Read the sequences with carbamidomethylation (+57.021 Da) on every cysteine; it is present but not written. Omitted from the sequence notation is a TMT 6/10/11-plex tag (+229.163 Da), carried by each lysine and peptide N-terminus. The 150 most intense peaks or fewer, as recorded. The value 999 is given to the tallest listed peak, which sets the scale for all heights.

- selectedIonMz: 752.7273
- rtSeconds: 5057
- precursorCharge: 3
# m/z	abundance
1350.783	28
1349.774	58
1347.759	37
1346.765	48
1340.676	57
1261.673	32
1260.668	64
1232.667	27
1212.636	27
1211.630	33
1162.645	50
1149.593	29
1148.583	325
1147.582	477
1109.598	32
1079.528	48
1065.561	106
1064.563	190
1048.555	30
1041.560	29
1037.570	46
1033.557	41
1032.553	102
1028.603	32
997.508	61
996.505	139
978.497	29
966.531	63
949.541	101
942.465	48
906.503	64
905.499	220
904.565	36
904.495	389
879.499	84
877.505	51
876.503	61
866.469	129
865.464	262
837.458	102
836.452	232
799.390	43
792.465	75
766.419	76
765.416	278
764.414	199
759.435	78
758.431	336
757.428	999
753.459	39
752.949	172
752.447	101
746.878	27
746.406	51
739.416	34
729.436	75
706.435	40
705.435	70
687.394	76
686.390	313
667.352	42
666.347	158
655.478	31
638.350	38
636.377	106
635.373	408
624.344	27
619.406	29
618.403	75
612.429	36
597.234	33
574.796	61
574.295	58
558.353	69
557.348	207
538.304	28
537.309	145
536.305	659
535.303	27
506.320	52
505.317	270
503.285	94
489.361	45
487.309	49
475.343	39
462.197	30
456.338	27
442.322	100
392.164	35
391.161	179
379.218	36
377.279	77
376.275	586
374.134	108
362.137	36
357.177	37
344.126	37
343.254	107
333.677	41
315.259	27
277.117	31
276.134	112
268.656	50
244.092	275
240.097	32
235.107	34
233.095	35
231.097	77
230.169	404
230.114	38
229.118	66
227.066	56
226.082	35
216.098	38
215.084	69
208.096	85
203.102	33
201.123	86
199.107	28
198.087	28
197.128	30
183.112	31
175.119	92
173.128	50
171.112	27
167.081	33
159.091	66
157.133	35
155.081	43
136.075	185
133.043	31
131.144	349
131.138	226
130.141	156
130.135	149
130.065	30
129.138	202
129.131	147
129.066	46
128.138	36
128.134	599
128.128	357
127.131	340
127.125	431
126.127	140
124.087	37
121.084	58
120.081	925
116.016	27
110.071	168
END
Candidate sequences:
#1 LVDEAFQDLMTEVCK, probability 0.99
Modifications: only the fixed ones | Formula: C93[13C]8H164N20[15N]2O31S2 | Monoisotopic mass: 2255.1583 Da | Precursor mass error: +0.8 ppm | Backbone bonds with an ion: 14 of 14 | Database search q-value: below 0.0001 | Taxon: Mus musculus | Observed mass: 2255.160 Da
Peak annotations:
- immonium F, 120.081
- immonium F iso1, 121.084
- reporter ion, 126.127
- reporter ion, 127.125
- reporter ion, 127.131
- reporter ion, 128.128
- reporter ion, 128.134
- reporter ion, 128.138
- reporter ion, 129.131
- reporter ion, 129.138
- reporter ion, 130.135
- reporter ion, 130.141
- reporter ion, 131.138
- reporter ion, 131.144
- immonium C(cam), 133.043
- internal DL-CO, 201.123
- internal TE-CO, 203.102
- internal MT-H2O, 215.084
- internal QD-CO, 216.098
- internal DL, 229.118
- whole tag, 230.169
- internal TE, 231.097
- internal MT, 233.095
- internal QD, 244.092
- y2^2, 268.656
- internal FQ, 276.134
- a1, 315.259
- b1, 343.254
- internal MTE-H2O, 344.126
- internal QDL, 357.177
- internal MTE, 362.137
- y1, 376.275
- y1 iso1, 377.279
- internal FQD, 391.161
- internal FQD iso1, 392.164
- b2, 442.322
- internal AFQD, 462.197
- y2, 536.305
- y2 iso1, 537.309
- b3, 557.348
- b3 iso1, 558.353
- y3, 635.373
- y3 iso1, 636.377
- b4, 686.390
- b4 iso1, 687.394
- a5, 729.436
- b5-H2O, 739.416
- y4-H2O, 746.406
- b5, 757.428
- b5 iso1, 758.431
- b5 iso2, 759.435
- y4, 764.414
- y5, 865.464
- y5 iso1, 866.469
- a6, 876.503
- a6 iso1, 877.505
- b6, 904.495
- b6 iso1, 905.499
- b6 iso2, 906.503
- y6-H2O, 978.497
- y6, 996.505
- y6 iso1, 997.508
- b7, 1032.553
- b7 iso1, 1033.557
- b8, 1147.582
- b8 iso1, 1148.583
- b8 iso2, 1149.593
- a9, 1232.667
- b9, 1260.668
- b9 iso1, 1261.673

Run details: Material from Mus musculus was analysed. Tissue lysis in RIPA, acetone precipitation, trypsin digestion, TMT11plex labelling, ZIC-HILIC glycopeptide enrichment; Vanquish Neo nanoLC, Orbitrap Exploris 240, DDA stepped HCD. Recorded for this sample: strain: C57BL/6N; sex: male and female mixed in TMT set. Digestion: trypsin. Acquired on Orbitrap Exploris 240 with HCD.